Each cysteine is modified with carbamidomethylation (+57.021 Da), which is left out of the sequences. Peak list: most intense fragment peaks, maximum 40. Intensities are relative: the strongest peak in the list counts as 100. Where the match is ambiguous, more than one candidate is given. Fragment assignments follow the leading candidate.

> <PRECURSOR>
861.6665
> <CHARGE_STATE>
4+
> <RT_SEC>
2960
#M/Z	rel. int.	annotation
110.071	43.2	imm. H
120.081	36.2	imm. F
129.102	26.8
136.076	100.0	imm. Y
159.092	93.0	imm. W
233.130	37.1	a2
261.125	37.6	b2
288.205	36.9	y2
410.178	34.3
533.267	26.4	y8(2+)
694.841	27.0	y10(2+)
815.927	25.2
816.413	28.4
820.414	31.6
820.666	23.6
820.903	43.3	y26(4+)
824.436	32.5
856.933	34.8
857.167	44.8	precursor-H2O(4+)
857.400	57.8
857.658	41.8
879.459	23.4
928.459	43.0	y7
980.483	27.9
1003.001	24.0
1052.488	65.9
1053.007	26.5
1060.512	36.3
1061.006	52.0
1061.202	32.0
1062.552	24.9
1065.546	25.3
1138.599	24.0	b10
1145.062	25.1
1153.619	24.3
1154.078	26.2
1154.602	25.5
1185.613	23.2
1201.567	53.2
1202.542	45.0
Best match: YPIEHGIITNWDDMEKIWHHSFYNELR (prob. 0.60)

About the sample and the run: Species sampled: Homo sapiens. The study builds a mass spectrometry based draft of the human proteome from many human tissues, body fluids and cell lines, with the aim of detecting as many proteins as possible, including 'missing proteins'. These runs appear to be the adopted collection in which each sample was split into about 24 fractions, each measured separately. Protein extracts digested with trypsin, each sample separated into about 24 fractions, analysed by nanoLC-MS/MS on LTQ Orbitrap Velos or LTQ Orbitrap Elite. Proteins were subjected to digestion with trypsin. Fragmentation | HCD.